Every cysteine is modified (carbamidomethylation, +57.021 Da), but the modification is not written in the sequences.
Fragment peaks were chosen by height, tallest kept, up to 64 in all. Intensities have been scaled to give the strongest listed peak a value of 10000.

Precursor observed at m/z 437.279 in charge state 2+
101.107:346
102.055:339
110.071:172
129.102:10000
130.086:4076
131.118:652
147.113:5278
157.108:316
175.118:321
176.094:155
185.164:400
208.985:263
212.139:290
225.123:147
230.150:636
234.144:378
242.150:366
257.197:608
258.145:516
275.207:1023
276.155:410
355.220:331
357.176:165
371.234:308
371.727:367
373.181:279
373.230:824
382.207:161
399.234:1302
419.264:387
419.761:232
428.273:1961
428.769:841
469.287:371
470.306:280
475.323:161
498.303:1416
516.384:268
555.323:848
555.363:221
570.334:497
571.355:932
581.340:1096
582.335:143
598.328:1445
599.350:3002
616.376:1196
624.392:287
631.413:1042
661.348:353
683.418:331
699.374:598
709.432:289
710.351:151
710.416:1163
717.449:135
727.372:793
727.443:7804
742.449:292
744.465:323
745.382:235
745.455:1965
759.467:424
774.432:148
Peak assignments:
- 101.107: imm K
- 102.055: imm E
- 129.102: y1-H2O
- 130.086: y1-NH3
- 147.113: y1
- 212.139: TK-H2O internal
- 230.150: TK internal
- 257.197: y2-H2O
- 275.207: y2
- 355.220: b6-H2O^2+
- 382.207: b3-NH3
- 399.234: b3
- 428.273: precursor-H2O^2+
- 428.769: precursor-NH3^2+
- 470.306: a4
- 475.323: y4
- 498.303: b4
- 571.355: a5
- 581.340: b5-H2O
- 599.350: b5
- 709.432: b6-H2O
- 710.416: b6-NH3
- 717.449: y6
- 727.443: b6
Putative IDs:
1. RIEVTKK [very strong]
Modifications: none; Elemental formula: C38H72N12O11; Intensity explained: 70%; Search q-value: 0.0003; Source protein: Titin (TTN, Q8WZ42); Organism: Homo sapiens

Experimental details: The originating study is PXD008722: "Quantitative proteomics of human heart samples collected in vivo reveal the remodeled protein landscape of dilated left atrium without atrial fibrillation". Organism(s): Homo sapiens. Conditions of this sample: material: right atrium biopsy; clinical group: mitral valve regurgitation; fraction: 4. Digestion enzyme: trypsin. Spectra from Q Exactive, fragmentation method HCD.